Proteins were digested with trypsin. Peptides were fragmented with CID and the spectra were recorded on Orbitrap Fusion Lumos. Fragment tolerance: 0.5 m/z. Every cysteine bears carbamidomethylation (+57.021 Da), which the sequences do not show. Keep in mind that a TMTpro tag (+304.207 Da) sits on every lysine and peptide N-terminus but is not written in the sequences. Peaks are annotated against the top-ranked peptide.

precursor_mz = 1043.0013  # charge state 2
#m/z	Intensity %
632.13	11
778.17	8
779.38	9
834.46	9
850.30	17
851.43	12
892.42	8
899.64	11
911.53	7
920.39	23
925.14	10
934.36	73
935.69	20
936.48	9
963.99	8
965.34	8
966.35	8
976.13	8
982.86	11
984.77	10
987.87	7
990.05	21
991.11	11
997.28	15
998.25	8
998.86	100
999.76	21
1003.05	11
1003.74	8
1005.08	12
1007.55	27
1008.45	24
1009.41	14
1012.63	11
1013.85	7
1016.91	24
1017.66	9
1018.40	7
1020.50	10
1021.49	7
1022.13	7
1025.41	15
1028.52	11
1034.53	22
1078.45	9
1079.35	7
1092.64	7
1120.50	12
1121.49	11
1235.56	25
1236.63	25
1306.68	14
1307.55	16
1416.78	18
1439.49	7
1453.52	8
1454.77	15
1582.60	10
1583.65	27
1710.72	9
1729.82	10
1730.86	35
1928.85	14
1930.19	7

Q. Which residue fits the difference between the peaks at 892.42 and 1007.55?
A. The spacing comes out at 115.13. That corresponds to aspartate (D), residue mass 115.03.

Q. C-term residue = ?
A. Alanine, A.

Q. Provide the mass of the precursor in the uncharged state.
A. Subtract 1.00728 from the m/z and multiply the result by 2: 2083.988 Da.

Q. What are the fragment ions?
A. 632.13 = y5; 779.38 = y6 +F; 850.30 = y7 +A; 965.34 = y8 +D; 1078.45 = y9 +I; 1307.55 = y11 +ND; 892.42 = b6; 1007.55 = b7 +D; 1120.50 = b8 +I; 1235.56 = b9 +D; 1306.68 = b10 +A; 1582.60 = b12 +FE; 1729.82 = b13 +F; 934.36 = b14++ +H; 998.86 = b15++ +E; 1092.64 = a8; 851.43 = y7 isotope; 1079.35 = y9 isotope; 1121.49 = b8 isotope

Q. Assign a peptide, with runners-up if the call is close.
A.
1) AGLTMNDIDAFEFHEA, 0.99

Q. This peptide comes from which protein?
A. Trifunctional enzyme subunit beta, mitochondrial (HADHB, P55084), residues 366 to 381.

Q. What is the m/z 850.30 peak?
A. That peak, m/z 850.30, is y7: the last 7 residues (AFEFHEA), charge 1+.

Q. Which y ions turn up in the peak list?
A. y5, y6, y7, y8, y9 and y11.

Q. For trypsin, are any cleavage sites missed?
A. None present.